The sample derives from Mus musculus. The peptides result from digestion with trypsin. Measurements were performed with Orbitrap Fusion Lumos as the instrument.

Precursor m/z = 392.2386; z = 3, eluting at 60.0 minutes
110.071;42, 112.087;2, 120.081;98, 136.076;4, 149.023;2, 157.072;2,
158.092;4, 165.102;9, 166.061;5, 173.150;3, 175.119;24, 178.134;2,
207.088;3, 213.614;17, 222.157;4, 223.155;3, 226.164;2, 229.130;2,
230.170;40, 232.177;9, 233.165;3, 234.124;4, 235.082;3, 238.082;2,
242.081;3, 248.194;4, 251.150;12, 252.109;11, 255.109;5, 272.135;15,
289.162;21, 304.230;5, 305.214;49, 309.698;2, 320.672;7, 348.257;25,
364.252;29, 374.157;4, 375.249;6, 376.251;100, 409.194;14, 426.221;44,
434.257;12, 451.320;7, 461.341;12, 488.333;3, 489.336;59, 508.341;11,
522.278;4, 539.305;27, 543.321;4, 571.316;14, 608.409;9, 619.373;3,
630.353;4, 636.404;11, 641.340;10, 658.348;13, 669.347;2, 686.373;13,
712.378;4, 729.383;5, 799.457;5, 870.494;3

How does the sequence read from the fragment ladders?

The precursor ion at m/z 392.2386 carries charge 3+, so its neutral mass is 1173.694 Da.

From the C-terminus, the y series, with water plus one proton (19.018) as its origin:
y1 175.119: +156.101 = R
y2 289.162: +114.043 = N
y3 426.221: +137.059 = H
y4 539.305: +113.084 = L/I
y5 686.373: +147.068 = F
y6 799.457: +113.084 = L/I
Going from the last y ion to the whole peptide (MH+): 375.24 = A with the terminal +304.21

b series from the N-terminal end, starting value H+ (1.007):
b1 376.251: +375.244 = A with the terminal +304.21
b2 489.336: +113.085 = L/I
b3 636.404: +147.068 = F

The peptide matched here is [TMTpro]-ALFLHNR; its mass is calculated as 1173.694 Da. The steps do not tell L from I, so the letters chosen there are not shown by the ladders.

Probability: 0.99
Fragment ions:
- imm(H), 110.071
- imm(R-17), 112.087
- imm(F), 120.081
- y1-17, 158.092
- y1, 175.119
- y3^2, 213.614
- internal LH-28, 223.155
- internal LH, 251.150
- internal HN, 252.109
- y2-17, 272.135
- y2, 289.162
- whole tag, 305.214
- a1, 348.257
- b1, 376.251
- y3-17, 409.194
- y3, 426.221
- a2, 461.341
- b2, 489.336
- y4-17, 522.278
- y4, 539.305
- a3, 608.409
- b3, 636.404
- y5-17, 669.347
- y5, 686.373
- y6, 799.457